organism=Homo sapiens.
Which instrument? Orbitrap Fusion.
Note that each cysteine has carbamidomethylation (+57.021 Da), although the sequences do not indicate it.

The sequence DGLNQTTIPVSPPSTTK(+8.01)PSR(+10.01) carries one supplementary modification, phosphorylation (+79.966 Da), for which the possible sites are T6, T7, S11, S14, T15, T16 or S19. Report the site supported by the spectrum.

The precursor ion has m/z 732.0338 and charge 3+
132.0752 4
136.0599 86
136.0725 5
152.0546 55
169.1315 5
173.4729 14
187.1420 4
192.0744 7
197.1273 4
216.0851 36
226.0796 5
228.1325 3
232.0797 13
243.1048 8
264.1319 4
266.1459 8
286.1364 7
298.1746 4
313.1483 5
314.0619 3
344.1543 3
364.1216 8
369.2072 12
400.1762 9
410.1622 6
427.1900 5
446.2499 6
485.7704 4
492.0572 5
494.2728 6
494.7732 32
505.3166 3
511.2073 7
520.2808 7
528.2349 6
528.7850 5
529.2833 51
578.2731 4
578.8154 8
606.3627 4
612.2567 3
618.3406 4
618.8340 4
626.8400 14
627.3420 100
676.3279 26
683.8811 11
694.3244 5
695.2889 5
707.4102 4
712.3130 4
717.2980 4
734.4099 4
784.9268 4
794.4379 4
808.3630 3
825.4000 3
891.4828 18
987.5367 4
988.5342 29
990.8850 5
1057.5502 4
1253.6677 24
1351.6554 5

With the modification at S11, the peptide reads DGLNQTTIPVS(+79.97)PPSTTK(+8.01)PSR(+10.01). The evidence from y9++ at 494.7732, y8+ at 891.4828 and y9+ at 988.5342 fits S11 and not S14. Putting the modification on S11 matches y10++ at 578.2731, y12++ at 676.3279 and y12+ at 1351.6554; putting it on T7 does not. A fit to y9++ at 494.7732, y8+ at 891.4828 and y9+ at 988.5342 is obtained with S11 and not with T15.

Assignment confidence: 0.99
Annotated peaks: y3+ = 369.2072 | y4+ = 505.3166 | y5+ = 606.3627 | y6+ = 707.4102 | y7+ = 794.4379 | y8+ = 891.4828 | y8++ = 446.2499 | y9+ = 988.5342 | y9++ = 494.7732 | y10++ = 578.2731 | y12+ = 1351.6554 | y12++ = 676.3279 | b3+ = 286.1364 | b4+ = 400.1762 | b5+ = 528.2349 | y9-H2O++ = 485.7704 | y10-H3PO4+ = 1057.5502 | y10-H3PO4++ = 529.2833 | y11-H3PO4++ = 578.8154 | y12-H3PO4+ = 1253.6677 | y12-H3PO4++ = 627.3420 | y13-H3PO4++ = 683.8811 | y14-H3PO4++ = 734.4099 | y15-H3PO4++ = 784.9268 | b5-NH3+ = 511.2073 | b6-NH3+ = 612.2567 | b7-H2O+ = 712.3130 | b8-H2O+ = 825.4000 | int. PV-CO = 169.1315 | int. PV = 197.1273 | int. LN = 228.1325 | int. NQ = 243.1048 | int. NQT = 344.1543 | int. PVS(+79.97) = 364.1216